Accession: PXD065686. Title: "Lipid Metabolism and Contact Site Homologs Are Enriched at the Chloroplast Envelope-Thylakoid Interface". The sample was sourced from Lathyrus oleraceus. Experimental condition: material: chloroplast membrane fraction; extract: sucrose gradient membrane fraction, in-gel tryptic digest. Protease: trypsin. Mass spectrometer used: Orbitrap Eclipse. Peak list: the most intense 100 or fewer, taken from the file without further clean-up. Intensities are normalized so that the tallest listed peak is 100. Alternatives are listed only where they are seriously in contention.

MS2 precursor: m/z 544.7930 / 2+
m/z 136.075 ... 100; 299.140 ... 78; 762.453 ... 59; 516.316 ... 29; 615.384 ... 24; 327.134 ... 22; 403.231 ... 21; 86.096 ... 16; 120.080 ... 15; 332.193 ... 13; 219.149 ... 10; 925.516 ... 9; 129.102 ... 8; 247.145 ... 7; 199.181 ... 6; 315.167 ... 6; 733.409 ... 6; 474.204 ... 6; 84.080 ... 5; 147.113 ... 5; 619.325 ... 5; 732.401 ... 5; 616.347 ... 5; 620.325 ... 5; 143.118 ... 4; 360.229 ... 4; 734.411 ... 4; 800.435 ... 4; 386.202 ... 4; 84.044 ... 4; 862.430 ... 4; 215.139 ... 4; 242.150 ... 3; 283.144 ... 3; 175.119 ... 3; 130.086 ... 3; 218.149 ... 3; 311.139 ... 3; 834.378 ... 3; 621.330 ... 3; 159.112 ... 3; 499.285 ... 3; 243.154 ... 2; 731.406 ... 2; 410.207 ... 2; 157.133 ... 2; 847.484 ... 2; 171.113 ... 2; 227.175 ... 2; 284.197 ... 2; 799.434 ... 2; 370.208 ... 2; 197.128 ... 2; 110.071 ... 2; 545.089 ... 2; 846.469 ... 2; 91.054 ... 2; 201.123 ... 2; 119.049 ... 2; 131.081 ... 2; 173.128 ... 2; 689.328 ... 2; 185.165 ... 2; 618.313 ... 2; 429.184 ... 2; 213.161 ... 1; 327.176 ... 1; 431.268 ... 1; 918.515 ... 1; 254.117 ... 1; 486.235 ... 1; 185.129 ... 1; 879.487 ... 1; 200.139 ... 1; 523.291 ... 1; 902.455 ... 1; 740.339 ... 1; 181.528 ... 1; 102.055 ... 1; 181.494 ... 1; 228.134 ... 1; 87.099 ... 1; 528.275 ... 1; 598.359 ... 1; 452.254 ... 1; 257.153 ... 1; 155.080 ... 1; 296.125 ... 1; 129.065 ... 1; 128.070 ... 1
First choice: YYFVIANAK (0.99)
Molecular formula: C54H77N11O13
Mass error: +1.1 ppm
Cleavages seen: 8 of 8
Protein: Uncharacterized protein (KIW84_054176, A0A9D5AHZ8)
Location: 89-97
Protein's organism: Pisum sativum
Order not fixed by the main ion series: none
Peak identities: y1 (147.113), y2 (218.149), y3 (332.193), y4 (403.231), y5 (516.316), y6 (615.384), y7 (762.453), y8 (925.516), b2 (327.134), b3 (474.204), y1-H2O (129.102), y1-NH3 (130.086), y2-H2O (200.139), y2-NH3 (201.123), y3-NH3 (315.167), y4-NH3 (386.202), y5-NH3 (499.285), y6-NH3 (598.359), a2 (299.140), internal-IA-CO (157.133), internal-IA (185.129), internal-VI-CO (185.165), internal-VI (213.161), internal-FV-CO (219.149), internal-FV (247.145), internal-YF-CO (283.144), internal-VIA (284.197), internal-YF (311.139), internal-FVI (360.229), internal-IANA (370.208), internal-YFV (410.207), internal-FVIA (431.268), internal-YFVI (523.291), immonium K-NH3 (84.080), immonium L/I (86.096), immonium F (120.080), immonium Y (136.075), immonium L/I iso1 (87.099)